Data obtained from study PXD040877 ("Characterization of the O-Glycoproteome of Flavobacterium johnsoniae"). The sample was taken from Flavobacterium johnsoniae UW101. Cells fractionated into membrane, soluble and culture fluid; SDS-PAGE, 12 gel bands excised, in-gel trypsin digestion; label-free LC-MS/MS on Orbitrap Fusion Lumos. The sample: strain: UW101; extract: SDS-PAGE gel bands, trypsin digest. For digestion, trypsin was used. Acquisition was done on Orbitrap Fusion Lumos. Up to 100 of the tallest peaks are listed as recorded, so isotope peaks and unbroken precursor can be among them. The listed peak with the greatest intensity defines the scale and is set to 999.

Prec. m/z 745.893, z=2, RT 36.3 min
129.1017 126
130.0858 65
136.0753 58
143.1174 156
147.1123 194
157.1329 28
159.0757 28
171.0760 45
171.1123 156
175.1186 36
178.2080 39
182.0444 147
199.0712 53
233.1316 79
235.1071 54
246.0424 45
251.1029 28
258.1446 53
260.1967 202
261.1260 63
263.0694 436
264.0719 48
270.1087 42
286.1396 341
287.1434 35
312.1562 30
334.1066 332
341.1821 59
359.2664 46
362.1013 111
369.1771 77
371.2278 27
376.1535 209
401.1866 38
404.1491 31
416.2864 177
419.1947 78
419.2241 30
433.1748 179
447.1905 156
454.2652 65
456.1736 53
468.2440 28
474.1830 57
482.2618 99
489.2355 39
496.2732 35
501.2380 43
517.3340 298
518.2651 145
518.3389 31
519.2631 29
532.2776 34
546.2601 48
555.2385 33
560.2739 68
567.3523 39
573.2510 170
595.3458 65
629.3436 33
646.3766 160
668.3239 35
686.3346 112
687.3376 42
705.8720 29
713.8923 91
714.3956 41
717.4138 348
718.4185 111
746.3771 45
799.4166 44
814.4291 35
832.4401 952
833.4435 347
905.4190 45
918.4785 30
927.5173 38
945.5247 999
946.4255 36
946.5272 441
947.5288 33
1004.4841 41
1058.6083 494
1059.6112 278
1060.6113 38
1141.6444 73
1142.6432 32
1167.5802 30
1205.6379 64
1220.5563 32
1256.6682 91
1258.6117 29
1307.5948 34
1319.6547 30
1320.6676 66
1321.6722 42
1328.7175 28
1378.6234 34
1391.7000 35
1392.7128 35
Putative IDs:
1. VADM(ox)LLDAETGVIK | secure
Calculated mass: 1489.7698 Da | Cleavages seen: 13 of 13 | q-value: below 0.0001 | Measured neutral mass: 1489.771 Da
Peaks accounted for:
| m/z | ion |
|---|---|
| 129.1017 | y1-H2O |
| 130.0858 | y1-NH3 |
| 143.1174 | a2 |
| 147.1123 | y1 |
| 159.0757 | int(TG) |
| 171.1123 | b2 |
| 233.1316 | int(M(ox)L-CO) |
| 258.1446 | a3 |
| 260.1967 | y2 |
| 261.1260 | int(M(ox)L) |
| 263.0694 | int(DM(ox)) |
| 264.0719 | int(DM(ox)) 13C |
| 286.1396 | b3 |
| 287.1434 | b3 13C |
| 334.1066 | int(ADM(ox)) |
| 359.2664 | y3 |
| 369.1771 | b4-CH4SO |
| 371.2278 | int(TGVI) |
| 376.1535 | int(DM(ox)L) |
| 416.2864 | y4 |
| 433.1748 | b4 |
| 447.1905 | int(ADM(ox)L) |
| 482.2618 | b5-CH4SO |
| 489.2355 | int(DM(ox)LL) |
| 517.3340 | y5 |
| 518.2651 | a5 |
| 518.3389 | y5 13C |
| 546.2601 | b5 |
| 595.3458 | b6-CH4SO |
| 629.3436 | y6-NH3 |
| 646.3766 | y6 |
| 713.8923 | p-CH4SO++ |
| 714.3956 | p-CH4SO++ 13C |
| 717.4138 | y7 |
| 718.4185 | y7 13C |
| 814.4291 | y8-H2O |
| 832.4401 | y8 |
| 833.4435 | y8 13C |
| 927.5173 | y9-H2O |
| 945.5247 | y9 |
| 946.5272 | y9 13C |
| 947.5288 | y9 13C2 |
| 1058.6083 | y10 |
| 1059.6112 | y10 13C |
| 1060.6113 | y10 13C2 |
| 1141.6444 | y11-CH4SO |
| 1142.6432 | y11-CH4SO 13C |
| 1205.6379 | y11 |
| 1256.6682 | y12-CH4SO |
| 1320.6676 | y12 |
| 1321.6722 | y12 13C |
| 1391.7000 | y13 |
| 1392.7128 | y13 13C |